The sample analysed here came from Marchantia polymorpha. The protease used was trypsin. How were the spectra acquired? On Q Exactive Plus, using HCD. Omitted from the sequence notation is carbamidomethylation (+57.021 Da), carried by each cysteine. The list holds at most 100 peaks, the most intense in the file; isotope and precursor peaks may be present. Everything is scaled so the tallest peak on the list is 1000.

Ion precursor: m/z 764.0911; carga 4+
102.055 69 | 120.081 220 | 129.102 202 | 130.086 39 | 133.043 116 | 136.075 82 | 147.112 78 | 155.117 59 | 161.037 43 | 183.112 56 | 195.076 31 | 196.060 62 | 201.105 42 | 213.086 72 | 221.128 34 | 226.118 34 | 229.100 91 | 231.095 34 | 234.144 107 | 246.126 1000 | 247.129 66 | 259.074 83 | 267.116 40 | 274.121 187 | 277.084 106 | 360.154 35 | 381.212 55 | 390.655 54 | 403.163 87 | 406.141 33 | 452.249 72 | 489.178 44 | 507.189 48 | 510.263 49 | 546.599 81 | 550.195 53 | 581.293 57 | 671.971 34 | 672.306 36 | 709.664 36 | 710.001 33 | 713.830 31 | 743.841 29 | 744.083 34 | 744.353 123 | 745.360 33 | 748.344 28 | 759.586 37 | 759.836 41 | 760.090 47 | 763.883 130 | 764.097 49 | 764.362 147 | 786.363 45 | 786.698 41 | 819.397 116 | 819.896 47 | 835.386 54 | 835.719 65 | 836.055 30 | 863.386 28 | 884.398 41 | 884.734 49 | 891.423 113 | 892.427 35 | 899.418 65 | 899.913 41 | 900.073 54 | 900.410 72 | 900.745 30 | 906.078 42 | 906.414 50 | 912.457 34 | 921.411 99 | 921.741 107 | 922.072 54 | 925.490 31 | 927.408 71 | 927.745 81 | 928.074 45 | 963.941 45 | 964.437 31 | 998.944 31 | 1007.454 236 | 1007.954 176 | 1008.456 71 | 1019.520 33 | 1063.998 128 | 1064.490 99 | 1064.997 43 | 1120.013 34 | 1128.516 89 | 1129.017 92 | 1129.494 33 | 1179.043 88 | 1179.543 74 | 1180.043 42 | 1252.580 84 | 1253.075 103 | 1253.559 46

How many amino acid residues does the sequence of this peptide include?
Its length is 24 residues.

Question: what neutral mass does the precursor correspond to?
The calculation (m/z − 1.00728) × 4 returns 3052.335 Da.

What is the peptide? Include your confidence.
CIEM[Oxidation]FTEISENKEEYDKFYEAFSK, probability 0.99

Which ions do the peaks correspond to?
246.13: a(2); 1007.45: y(16)²⁺; 120.08: imm(F); 129.10: y(1)-H2O; 274.12: b(2); 1007.95: y(16)²⁺ isotope; 1064.00: y(17)²⁺; 744.35: y(6); 133.04: a(1); 891.42: y(7); 234.14: y(2); 277.08: EM[Oxidation] internal; 1253.08: y(20)²⁺ isotope; 1129.02: y(18)²⁺ isotope; 1128.52: y(18)²⁺; 1179.04: y(19)²⁺; 403.16: b(3); 1252.58: y(20)²⁺; 259.07: EM[Oxidation]-H2O internal; 136.08: imm(Y); 927.75: y(22)³⁺ isotope; 147.11: y(1); 1179.54: y(19)²⁺ isotope; 900.41: y(14)²⁺ 2nd isotope; 213.09: TE-H2O internal; 452.25: y(4); 1008.46: y(16)²⁺ 2nd isotope; 927.41: y(22)³⁺; 102.06: imm(E); 247.13: a(2) isotope; 835.72: y(20)³⁺ isotope; 899.42: y(14)²⁺; 581.29: y(5); 381.21: y(3); 835.39: y(20)³⁺; 550.20: b(4); 884.73: y(21)³⁺ isotope; 510.26: y(8)²⁺; 760.09: prec-NH3⁴⁺ isotope; 928.07: y(22)³⁺ 2nd isotope; 963.94: y(15)²⁺; 786.36: y(19)³⁺; 1180.04: y(19)²⁺ 2nd isotope; 899.91: y(14)²⁺ isotope; 759.84: prec-NH3⁴⁺; 786.70: y(19)³⁺ isotope; 884.40: y(21)³⁺; 130.09: y(1)-NH3; 759.59: prec-H2O⁴⁺; 672.31: y(16)³⁺ isotope; 709.66: y(17)³⁺; 892.43: y(7) isotope; 231.10: TE internal; 1120.01: y(18)-NH3²⁺; 671.97: y(16)³⁺; 1019.52: y(8); 745.36: y(6) isotope; 710.00: y(17)³⁺ isotope; 998.94: y(16)-NH3²⁺; 713.83: y(11)²⁺; 964.44: y(15)²⁺ isotope; 836.06: y(20)³⁺ 2nd isotope